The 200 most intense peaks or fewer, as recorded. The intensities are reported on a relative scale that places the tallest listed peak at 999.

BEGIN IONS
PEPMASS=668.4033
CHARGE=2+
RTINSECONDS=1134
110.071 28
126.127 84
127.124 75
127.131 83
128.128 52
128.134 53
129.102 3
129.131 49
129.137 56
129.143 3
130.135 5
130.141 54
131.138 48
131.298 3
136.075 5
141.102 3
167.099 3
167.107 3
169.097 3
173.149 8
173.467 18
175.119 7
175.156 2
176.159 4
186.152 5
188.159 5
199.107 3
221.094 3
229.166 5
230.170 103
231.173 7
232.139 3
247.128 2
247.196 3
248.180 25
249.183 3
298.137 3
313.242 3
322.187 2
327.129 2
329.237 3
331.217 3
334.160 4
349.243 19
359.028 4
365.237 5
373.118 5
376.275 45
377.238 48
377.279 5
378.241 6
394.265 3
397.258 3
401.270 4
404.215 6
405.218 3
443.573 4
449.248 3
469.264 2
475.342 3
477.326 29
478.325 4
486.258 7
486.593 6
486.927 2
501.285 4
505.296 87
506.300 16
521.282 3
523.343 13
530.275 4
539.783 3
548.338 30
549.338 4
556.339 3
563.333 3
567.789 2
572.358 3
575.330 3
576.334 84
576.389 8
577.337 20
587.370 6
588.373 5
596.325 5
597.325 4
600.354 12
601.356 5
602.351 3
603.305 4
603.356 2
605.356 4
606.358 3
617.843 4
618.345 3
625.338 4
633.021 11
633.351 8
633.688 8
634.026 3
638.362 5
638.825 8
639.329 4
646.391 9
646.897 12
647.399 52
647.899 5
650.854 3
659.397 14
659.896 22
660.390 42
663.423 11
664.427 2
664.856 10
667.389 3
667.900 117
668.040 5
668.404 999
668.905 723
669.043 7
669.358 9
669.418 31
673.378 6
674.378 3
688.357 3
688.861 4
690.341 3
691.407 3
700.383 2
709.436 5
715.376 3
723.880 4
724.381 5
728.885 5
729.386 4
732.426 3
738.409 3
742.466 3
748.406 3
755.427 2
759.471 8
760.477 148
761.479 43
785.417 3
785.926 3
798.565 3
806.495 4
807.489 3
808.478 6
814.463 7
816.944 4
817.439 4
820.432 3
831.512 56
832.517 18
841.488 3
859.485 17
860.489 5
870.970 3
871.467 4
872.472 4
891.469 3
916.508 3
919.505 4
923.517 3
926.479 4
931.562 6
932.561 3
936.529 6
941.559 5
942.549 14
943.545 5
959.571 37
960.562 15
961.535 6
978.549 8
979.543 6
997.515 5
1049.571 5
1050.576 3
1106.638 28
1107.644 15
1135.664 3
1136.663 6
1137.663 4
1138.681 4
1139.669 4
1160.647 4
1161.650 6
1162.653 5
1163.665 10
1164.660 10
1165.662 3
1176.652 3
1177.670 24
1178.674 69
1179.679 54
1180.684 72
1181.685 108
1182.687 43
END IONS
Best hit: [TMT6plex]-FQAPSVTK[TMT6plex]
P(correct): 99%
Other candidates: none in contention
Chemical formula: C56[13C]8H104N12[15N]2O16; Calculated monoisotopic mass: 1334.7964 Da; Bond coverage: 7 of 7; Neutral mass: 1334.792 Da
Fragment assignments:
- tag reporter, 126.127
- tag reporter, 127.124
- tag reporter, 127.131
- tag reporter, 128.128
- tag reporter, 128.134
- tag reporter, 129.131
- tag reporter, 129.137
- tag reporter, 129.143
- tag reporter, 130.135
- tag reporter, 130.141
- tag reporter, 131.138
- AP-CO internal, 141.102
- AP internal, 169.097
- whole tag, 230.170
- whole tag+i, 231.173
- a1, 349.243
- y1, 376.275
- b1, 377.238
- y1+i, 377.279
- b1+i, 378.241
- y2, 477.326
- b2, 505.296
- b2+i, 506.300
- a3, 548.338
- a3+i, 549.338
- b3, 576.334
- y3, 576.389
- b3+i, 577.337
- y4-NH3, 646.391
- precursor-H2O^2, 659.397
- precursor-NH3^2, 659.896
- y4, 663.423
- y4+i, 664.427
- precursor^2, 668.404
- precursor^2+i, 668.905
- y5-H2O, 742.466
- y5, 760.477
- y5+i, 761.479
- y6, 831.512
- y6+i, 832.517
- b6, 859.485
- b6+i, 860.489
- y7-H2O, 941.559
- y7-NH3, 942.549
- y7-NH3+i, 943.545
- y7, 959.571

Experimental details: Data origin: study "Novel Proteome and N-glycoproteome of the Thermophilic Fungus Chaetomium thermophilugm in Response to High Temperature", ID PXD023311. The sample was obtained from Thermochaetoides thermophila. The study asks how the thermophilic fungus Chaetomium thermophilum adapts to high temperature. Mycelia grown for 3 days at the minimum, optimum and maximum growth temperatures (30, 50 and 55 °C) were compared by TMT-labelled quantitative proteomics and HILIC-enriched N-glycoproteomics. The sample: strain: CGMCC 3.17990; material: mycelium; medium: CCM medium; time: 3 days growth; temperature: 30, 50 and 55 °C mixed in one TMT set; fraction: 4. Proteolysis: trypsin. Spectra were recorded on Q Exactive Plus using HCD fragmentation.